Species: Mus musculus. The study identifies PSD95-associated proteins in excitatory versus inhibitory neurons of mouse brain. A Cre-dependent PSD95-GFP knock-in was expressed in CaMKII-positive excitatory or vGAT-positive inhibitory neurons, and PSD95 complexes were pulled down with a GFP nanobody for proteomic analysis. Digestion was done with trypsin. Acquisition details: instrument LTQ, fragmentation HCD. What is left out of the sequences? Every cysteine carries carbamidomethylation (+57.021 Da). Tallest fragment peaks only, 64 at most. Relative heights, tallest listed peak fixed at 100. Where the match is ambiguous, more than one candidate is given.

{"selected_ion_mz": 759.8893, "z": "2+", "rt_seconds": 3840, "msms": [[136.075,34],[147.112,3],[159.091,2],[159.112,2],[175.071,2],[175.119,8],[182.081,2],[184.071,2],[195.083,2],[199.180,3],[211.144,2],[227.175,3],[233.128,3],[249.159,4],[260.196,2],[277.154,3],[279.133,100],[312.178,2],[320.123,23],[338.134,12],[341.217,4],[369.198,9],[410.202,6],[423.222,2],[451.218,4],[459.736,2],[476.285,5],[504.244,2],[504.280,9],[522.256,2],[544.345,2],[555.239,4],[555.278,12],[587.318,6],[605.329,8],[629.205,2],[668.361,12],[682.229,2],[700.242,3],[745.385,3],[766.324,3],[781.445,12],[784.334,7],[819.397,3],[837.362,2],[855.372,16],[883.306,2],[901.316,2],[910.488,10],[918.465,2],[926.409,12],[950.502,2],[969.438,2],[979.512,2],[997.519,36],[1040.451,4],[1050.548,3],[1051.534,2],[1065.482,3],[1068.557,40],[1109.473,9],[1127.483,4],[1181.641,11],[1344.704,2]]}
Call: SSYLASEILWGHR
Match confidence: 99%
Formula: C69H103N19O20 | Calculated monoisotopic mass: 1517.7627 Da | Error: +0.9 ppm | Intensity explained: 51% | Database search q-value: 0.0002 | Order not fixed by the main ion series: none
Peak annotations: 175.119 y(1) | 312.178 y(2) | 369.198 y(3) | 555.278 y(4) | 668.361 y(5) | 781.445 y(6) | 910.488 y(7) | 997.519 y(8) | 1068.557 y(9) | 1181.641 y(10) | 1344.704 y(11) | 175.071 b(2) | 338.134 b(3) | 451.218 b(4) | 522.256 b(5) | 979.512 y(8)-H2O | 1050.548 y(9)-H2O | 1051.534 y(9)-NH3 | 320.123 b(3)-H2O | 504.244 b(5)-H2O | 423.222 a(4) | 199.180 IL-CO internal | 227.175 IL internal | 249.159 YL-CO internal | 277.154 YL internal | 136.075 Imm-Y | 159.091 Imm-W